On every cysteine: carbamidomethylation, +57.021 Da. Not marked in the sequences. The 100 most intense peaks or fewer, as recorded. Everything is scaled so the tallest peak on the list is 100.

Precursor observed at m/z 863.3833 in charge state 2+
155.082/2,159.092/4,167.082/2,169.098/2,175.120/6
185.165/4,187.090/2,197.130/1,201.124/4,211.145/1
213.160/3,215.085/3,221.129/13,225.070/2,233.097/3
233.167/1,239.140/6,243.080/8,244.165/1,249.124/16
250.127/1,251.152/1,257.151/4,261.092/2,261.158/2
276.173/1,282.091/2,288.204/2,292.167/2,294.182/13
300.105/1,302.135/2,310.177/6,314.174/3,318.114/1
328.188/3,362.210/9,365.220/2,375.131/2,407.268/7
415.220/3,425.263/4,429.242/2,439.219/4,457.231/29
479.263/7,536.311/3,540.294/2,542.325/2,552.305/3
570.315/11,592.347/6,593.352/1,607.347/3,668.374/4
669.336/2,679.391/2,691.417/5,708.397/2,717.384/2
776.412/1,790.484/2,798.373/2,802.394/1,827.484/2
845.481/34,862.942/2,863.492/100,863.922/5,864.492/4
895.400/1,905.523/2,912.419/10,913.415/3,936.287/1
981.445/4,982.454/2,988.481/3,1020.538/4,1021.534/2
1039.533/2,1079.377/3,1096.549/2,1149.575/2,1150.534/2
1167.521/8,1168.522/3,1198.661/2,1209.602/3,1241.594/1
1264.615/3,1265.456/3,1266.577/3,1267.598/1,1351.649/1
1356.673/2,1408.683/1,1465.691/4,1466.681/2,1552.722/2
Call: (ac)-MSGGSDEDDVVINAFK - probable, 85%; something unlisted - outside chance, 15%
Chemical formula: C72H112N18O29S; Error: -2.5 ppm; Share of listed intensity explained: 16%; Bond coverage: 14 of 15; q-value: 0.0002; Species: Bombyx mori; Neutral mass: 1724.752 Da; Residues the ladder does not order: F15-K16
Fragment annotation: 294.182 y2, 365.220 y3, 479.263 y4, 592.347 y5, 691.417 y6, 790.484 y7, 905.523 y8, 1020.538 y9, 1149.575 y10, 1264.615 y11, 1351.649 y12, 1408.683 y13, 1465.691 y14, 1552.722 y15, 261.092 b2, 318.114 b3, 375.131 b4, 936.287 b9, 276.173 y2-H2O, 243.080 b2-H2O, 300.105 b3-H2O, 233.097 a2, 593.352 y5 iso1, 1021.534 y9 iso1

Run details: The sample material stems from Bombyx mori. The sample: material: whole animal; time: pupa, day 3 post-pupation; stage: pupa. The protease used was trypsin. The measurements used Orbitrap Exploris 480 as the mass spectrometer and HCD for fragmentation.